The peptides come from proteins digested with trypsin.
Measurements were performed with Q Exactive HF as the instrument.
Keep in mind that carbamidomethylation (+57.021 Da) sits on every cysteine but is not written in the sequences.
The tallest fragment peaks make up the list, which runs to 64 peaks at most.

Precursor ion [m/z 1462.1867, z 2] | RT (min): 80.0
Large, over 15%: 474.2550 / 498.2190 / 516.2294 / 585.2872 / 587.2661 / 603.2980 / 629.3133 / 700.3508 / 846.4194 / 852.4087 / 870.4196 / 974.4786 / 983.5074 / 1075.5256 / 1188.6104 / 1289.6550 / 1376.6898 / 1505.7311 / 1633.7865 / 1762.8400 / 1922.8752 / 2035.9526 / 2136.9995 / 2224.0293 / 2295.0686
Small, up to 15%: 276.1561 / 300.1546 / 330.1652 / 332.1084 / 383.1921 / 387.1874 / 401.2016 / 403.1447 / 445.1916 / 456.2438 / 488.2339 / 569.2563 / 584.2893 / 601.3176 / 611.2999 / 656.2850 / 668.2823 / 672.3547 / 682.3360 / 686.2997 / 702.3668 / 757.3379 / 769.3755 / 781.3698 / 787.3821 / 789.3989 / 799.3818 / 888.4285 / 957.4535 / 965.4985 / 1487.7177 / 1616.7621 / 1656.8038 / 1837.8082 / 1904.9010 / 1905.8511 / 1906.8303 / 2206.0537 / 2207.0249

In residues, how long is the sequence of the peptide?
The peptide has 27 residues.

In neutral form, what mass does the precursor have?
2922.359 Da, where the mass equals 2 times (m/z − 1.00728).

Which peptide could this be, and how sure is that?
* AIDSEIASTICEQESTLTQGSVEPTEK (prob. 99%)

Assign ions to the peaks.
276.1561 y_2+
300.1546 b_3+
330.1652 internal-SEI
332.1084 internal-DSE
387.1874 b_4+
401.2016 internal-SEIA
445.1916 internal-IDSE
456.2438 y_4-H2O+
474.2550 y_4+
488.2339 a_5+
498.2190 b_5-H2O+
516.2294 b_5+
585.2872 y_5-H2O+
601.3176 a_6+
603.2980 y_5+
611.2999 b_6-H2O+
629.3133 b_6+
672.3547 a_7+
682.3360 b_7-H2O+
700.3508 b_7+
702.3668 y_6+
769.3755 b_8-H2O+
787.3821 b_8+
789.3989 y_7+
846.4194 y_8+
870.4196 b_9-H2O+
888.4285 b_9+
957.4535 y_9-NH3+
974.4786 y_9+
983.5074 b_10-H2O+
1075.5256 y_10+
1188.6104 y_11+
1289.6550 y_12+
1376.6898 y_13+
1487.7177 y_14-H2O+
1505.7311 y_14+
1616.7621 y_15-NH3+
1633.7865 y_15+
1762.8400 y_16+
1905.8511 y_17-NH3+
1922.8752 y_17+
2035.9526 y_18+
2136.9995 y_19+
2224.0293 y_20+
2295.0686 y_21+

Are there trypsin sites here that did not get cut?
No, none.